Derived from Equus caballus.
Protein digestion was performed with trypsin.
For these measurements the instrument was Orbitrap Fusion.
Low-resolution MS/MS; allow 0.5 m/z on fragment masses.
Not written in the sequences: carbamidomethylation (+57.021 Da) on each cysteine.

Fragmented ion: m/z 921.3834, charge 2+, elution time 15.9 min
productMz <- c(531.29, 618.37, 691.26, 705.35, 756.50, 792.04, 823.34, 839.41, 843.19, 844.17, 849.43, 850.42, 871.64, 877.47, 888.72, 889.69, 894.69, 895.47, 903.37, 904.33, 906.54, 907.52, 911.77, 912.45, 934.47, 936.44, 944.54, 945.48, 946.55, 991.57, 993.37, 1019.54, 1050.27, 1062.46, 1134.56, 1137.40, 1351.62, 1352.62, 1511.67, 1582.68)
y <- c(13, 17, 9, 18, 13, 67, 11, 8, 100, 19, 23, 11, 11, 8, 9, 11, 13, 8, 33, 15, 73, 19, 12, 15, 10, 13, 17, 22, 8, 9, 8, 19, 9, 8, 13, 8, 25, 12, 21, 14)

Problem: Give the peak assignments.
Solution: y5 531.29 | y6 618.37 | y7 705.35 | y9 849.43 | y10 906.54 | y11 1019.54 | y12 1134.56 | y14 1351.62 | y15 1511.67 | y15++ 756.50 | y16 1582.68 | y16++ 792.04 | b7 823.34 | b8 936.44 | b9 993.37 | b10 1050.27 | b11 1137.40 | b6-NH3 691.26 | prec-H2O++ 912.45 | y9 isotope 850.42 | y10 isotope 907.52 | y14 isotope 1352.62

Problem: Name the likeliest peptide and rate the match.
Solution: CVACGCDLGGSSSGAEVR (confidence 0.99)

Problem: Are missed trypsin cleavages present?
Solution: Count: 0.